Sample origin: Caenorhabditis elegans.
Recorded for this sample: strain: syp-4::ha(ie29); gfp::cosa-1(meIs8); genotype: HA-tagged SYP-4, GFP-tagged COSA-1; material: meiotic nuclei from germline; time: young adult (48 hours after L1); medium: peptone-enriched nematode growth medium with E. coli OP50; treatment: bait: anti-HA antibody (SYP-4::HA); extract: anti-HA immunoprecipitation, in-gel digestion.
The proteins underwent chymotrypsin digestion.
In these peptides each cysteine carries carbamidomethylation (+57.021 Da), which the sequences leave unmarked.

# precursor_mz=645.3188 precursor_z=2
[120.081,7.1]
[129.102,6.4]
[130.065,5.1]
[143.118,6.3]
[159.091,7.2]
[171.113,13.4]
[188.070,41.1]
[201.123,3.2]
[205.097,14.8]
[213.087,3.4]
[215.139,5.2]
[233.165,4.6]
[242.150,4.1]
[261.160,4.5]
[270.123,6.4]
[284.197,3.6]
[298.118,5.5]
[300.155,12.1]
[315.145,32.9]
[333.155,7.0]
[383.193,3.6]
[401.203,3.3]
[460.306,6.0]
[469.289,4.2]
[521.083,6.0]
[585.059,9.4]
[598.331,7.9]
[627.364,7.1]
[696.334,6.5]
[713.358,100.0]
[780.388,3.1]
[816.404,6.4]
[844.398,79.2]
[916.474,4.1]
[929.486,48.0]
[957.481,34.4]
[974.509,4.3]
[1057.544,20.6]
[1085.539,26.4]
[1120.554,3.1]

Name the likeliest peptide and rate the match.
RQALEDMIQW (0.99)

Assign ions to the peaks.
159.091 imm W
205.097 y1+
242.150 IQ internal
315.145 y2-H2O+
333.155 y2+
469.289 b4+
598.331 b5+
696.334 b6-NH3+
713.358 b6+
816.404 a7+
844.398 b7+
929.486 a8+
957.481 b8+
1057.544 a9+
1085.539 b9+

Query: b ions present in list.
b4, b5, b6, b7, b8 and b9.

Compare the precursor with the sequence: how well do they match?
The deviation from the calculated m/z of 645.3190 is -0.3 ppm.

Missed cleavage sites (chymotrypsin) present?
The sequence shows 1: after L4.